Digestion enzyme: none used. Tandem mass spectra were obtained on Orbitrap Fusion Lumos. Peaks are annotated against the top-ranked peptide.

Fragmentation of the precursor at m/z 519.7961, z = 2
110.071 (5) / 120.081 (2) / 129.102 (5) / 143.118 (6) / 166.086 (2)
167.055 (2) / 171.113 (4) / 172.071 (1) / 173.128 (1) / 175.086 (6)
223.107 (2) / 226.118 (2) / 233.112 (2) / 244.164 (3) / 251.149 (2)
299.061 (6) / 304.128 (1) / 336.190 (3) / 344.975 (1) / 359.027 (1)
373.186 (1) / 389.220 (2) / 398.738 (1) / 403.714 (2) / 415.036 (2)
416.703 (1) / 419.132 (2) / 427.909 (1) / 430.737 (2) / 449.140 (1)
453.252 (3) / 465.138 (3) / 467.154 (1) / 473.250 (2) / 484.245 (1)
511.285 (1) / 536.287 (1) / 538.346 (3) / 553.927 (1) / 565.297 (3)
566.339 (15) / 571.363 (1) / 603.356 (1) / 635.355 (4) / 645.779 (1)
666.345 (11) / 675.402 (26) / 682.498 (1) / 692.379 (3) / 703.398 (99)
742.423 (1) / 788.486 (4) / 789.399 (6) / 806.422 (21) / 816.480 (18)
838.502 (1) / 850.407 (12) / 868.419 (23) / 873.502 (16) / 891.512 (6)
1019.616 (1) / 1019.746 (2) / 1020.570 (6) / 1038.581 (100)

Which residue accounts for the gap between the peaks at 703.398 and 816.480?
The gap equals 113.082 and corresponds to leucine or isoleucine (L/I), which has a residue mass of 113.084.

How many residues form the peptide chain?
Its length is 9 residues.

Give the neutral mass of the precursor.
The calculation (m/z − 1.00728) × 2 returns 1037.578 Da.

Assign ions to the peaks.
prec at 1038.581, b6 at 703.398, a6 at 675.402, b7 at 816.480, b8 at 873.502, b5 at 566.339, Imm-H at 110.071, a7 at 788.486, a5 at 538.346, y3 at 336.190, b4 at 453.252, y2 at 223.107, Imm-F at 120.081, y4 at 473.250, y1 at 166.086, prec-NH3++ at 511.285

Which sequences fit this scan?
RPAQLHIGF
P(correct): 99%

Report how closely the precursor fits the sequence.
Calculated m/z 519.7958 implies an error of +0.6 ppm.

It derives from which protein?
Ubiquitin-like modifier-activating enzyme 1 (UBA1, P22314), residues 325 to 333.